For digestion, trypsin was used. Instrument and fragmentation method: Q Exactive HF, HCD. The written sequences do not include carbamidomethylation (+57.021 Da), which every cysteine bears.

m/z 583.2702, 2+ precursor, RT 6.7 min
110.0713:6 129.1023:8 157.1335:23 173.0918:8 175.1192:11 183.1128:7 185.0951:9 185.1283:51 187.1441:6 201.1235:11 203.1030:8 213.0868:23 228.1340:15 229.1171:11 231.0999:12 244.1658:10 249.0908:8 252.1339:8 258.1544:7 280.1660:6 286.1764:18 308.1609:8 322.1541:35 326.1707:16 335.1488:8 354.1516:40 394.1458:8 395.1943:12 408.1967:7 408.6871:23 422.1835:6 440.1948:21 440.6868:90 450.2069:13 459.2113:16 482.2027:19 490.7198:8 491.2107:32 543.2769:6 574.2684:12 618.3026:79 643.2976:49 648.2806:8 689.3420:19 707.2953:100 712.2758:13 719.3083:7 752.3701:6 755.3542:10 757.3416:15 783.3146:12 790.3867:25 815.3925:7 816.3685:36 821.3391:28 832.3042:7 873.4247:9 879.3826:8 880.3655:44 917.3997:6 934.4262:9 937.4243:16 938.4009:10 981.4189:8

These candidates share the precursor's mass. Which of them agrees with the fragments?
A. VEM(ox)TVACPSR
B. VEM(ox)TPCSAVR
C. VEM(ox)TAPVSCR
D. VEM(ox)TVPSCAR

C: VEM(ox)TAPVSCR.

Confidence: confident, 99%
Ions assigned:
175.1192	y1
201.1235	a2
229.1171	b2
335.1488	y2
422.1835	y3
574.2684	parent-H2O++
618.3026	y5
689.3420	y6
790.3867	y7
873.4247	y8-CH4SO
937.4243	y8